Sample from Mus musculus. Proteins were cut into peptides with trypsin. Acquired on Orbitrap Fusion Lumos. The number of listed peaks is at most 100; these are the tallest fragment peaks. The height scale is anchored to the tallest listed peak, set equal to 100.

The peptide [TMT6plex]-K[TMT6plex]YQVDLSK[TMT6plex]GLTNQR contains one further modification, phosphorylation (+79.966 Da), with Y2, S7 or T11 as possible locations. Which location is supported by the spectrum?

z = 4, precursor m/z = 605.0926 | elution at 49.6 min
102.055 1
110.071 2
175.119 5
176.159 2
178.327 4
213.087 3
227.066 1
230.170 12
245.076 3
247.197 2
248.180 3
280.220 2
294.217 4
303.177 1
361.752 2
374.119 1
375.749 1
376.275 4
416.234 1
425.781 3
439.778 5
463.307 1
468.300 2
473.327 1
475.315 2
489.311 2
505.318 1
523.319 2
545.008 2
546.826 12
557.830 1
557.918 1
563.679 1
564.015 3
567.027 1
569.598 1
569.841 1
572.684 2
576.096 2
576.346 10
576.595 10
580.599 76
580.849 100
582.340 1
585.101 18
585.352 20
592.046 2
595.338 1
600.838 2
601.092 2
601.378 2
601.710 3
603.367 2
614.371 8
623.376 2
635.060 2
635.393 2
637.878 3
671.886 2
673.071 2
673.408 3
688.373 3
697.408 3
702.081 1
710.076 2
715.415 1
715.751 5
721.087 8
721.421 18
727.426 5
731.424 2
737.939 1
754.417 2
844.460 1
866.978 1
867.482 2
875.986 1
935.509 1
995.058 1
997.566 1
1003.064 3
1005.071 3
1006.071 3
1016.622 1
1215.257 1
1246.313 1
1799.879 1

Evidence: y7 2+ at 523.319 and y6 at 688.373. Fits S7. Does not fit T11. Localization to S7 is in line with b3 2+ at 439.778, b5 2+ at 546.826 and b6 2+ at 603.367; localization to Y2 is not. The modification is placed on S7, which gives [TMT6plex]-K[TMT6plex]YQVDLS[Phospho]K[TMT6plex]GLTNQR.

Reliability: confident, 99%
Marked peaks:
175.119 → y1
230.170 → whole tag
294.217 → b1 2+
303.177 → y2
375.749 → b2 2+
439.778 → b3 2+
489.311 → b4 2+
523.319 → y7 2+
546.826 → b5 2+
557.830 → y8-H3PO4 2+
580.599 → precursor-H3PO4 4+
580.849 → precursor-H3PO4 4+ iso1
600.838 → precursor-NH3 4+
601.092 → precursor-NH3 4+ iso1
603.367 → b6 2+
614.371 → y9-H3PO4 2+
637.878 → b7-H3PO4 2+
671.886 → y10-H3PO4 2+
688.373 → y6
721.421 → y11-H3PO4 2+
866.978 → y13-H3PO4 2+
867.482 → y13-H3PO4 2+ iso1